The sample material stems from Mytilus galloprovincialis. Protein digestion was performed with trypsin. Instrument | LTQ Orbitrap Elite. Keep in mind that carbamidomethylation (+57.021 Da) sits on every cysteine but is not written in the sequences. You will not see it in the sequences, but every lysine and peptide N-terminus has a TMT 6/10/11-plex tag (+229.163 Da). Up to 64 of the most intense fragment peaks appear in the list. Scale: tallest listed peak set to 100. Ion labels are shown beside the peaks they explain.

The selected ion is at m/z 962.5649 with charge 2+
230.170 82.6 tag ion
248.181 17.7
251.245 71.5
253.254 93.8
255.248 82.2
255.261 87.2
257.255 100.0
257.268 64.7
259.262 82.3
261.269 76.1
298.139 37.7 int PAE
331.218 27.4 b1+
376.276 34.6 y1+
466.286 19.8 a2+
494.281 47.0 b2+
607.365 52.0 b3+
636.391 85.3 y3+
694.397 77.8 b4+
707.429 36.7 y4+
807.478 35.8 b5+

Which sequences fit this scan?
TYLSLPAEIAPYK, probability 99%

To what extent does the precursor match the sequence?
The computed m/z is 962.5634; the error is therefore +1.5 ppm.

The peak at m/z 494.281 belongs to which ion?
That peak, m/z 494.281, is b2+: the first 2 residues (TY), charge 1+.